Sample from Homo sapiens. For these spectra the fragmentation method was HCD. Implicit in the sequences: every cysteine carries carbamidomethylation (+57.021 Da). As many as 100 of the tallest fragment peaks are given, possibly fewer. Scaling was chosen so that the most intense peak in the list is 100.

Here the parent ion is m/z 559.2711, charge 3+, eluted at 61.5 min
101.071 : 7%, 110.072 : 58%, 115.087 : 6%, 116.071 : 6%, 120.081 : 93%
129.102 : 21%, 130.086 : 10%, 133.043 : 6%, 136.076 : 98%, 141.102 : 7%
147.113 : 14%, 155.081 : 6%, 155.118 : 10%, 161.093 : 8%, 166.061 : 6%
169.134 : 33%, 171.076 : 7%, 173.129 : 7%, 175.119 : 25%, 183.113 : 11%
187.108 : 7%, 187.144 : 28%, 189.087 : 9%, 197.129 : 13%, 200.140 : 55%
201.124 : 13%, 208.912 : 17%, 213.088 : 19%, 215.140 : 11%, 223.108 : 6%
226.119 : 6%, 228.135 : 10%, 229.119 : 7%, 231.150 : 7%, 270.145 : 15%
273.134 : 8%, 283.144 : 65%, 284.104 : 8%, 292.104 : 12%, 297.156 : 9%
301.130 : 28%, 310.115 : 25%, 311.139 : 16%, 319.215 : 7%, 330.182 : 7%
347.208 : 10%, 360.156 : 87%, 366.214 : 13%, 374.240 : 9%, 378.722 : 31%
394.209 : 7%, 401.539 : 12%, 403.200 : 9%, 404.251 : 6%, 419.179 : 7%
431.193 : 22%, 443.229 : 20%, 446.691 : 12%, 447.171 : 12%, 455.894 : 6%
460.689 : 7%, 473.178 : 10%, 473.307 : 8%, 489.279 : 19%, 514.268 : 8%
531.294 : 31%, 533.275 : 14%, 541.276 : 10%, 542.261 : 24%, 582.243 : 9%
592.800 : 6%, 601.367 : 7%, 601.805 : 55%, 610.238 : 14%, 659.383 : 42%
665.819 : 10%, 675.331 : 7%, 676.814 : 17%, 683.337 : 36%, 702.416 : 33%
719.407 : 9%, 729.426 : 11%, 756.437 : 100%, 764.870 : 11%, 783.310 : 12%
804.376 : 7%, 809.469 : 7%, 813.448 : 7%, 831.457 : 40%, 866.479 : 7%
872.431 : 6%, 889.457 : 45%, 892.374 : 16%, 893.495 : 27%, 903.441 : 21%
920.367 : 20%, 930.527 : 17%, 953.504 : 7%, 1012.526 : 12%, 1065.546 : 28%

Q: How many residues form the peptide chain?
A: Length: 14 residues.

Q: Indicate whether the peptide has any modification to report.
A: No modifications to list.

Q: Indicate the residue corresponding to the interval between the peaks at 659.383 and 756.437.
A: That is a gap of 97.054, so it matches proline (P) (residue mass 97.053).

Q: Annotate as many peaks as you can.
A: 175.12 y1, 489.28 y4, 659.38 y6, 756.44 y7, 378.72 y7(2+), 893.50 y8, 1065.55 y10, 533.28 y10(2+), 601.81 y11(2+), 401.54 y11(3+), 683.34 y12(2+), 455.89 y12(3+), 764.87 y13(2+), 311.14 b2, 783.31 b6, 920.37 b7, 460.69 b7(2+), 592.80 y11-18(2+), 283.14 a2, 892.37 a7, 169.13 int(PV-28), 173.13 int(SL-28), 183.11 int(SL-18), 197.13 int(PV), 201.12 int(SL), 273.13 int(YH-28), 301.13 int(YH), 310.12 int(HGD), 447.17 int(HGDH), 473.18 int(YHGD), 110.07 Imm-H, 120.08 Imm-F, 136.08 Imm-Y

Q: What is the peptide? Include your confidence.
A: FYYHGDHPVANSLR
Match confidence: very strong
Probable co-eluting peptide: STVEGIQASVK [z=2] - 147.11 y1, 189.09 b2, 404.25 y4, 702.42 y7, 831.46 y8, 930.53 y9